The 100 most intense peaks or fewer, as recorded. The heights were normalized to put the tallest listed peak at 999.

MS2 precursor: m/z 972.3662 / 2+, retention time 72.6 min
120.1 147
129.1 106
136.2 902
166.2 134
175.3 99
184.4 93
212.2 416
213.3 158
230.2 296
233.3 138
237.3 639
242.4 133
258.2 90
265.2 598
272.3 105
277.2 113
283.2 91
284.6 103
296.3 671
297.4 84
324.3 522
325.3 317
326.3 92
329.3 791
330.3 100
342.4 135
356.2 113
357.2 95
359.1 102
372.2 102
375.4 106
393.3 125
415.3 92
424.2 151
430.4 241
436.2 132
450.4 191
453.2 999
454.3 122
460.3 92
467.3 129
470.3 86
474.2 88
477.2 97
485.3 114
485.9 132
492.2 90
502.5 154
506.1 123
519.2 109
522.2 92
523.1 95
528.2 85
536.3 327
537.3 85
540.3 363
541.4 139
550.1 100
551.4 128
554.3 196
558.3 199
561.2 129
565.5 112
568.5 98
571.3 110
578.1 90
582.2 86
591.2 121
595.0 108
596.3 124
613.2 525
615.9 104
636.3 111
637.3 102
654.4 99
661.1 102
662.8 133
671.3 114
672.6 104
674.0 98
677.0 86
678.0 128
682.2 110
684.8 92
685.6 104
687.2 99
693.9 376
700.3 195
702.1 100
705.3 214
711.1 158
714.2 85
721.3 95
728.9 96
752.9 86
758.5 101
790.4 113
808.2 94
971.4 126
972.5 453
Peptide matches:
1) C(cam)YEC(cam)SSDC(cam)PNLQTYF, 99%
PTMs: carbamidomethylation on C1, carbamidomethylation on C4 and carbamidomethylation on C8
Molecular formula: C81H114N20O30S3
Monoisotopic mass: 1942.7172 Da
Mass error: +0.3 ppm
Intensity explained: 34%
Cleavage: one end was not made by the enzyme
Order not fixed by the main ion series: C1-Y2, S6-L11
Peak annotations: 166.2 y1; 329.3 y2; 430.4 y3; 558.3 y4; 324.3 b2; 453.2 b3; 613.2 b4; 700.3 b5; 540.3 y4-H2O; 654.4 y5-NH3; 682.2 b5-H2O; 296.3 a2; 120.1 immonium F; 136.2 immonium Y; 454.3 b3 isotope; 541.4 y4-H2O isotope

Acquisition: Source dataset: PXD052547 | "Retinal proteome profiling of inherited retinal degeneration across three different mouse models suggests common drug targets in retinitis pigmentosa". Source species: Mus musculus. Sample details: material: retina; genotype: RhoP23H/WT heterozygous; health: retinitis pigmentosa model (autosomal dominant). The proteins underwent trypsin digestion. Acquisition details: instrument Orbitrap Fusion Lumos, fragmentation HCD. Expect fragment mass errors of up to 0.5 m/z.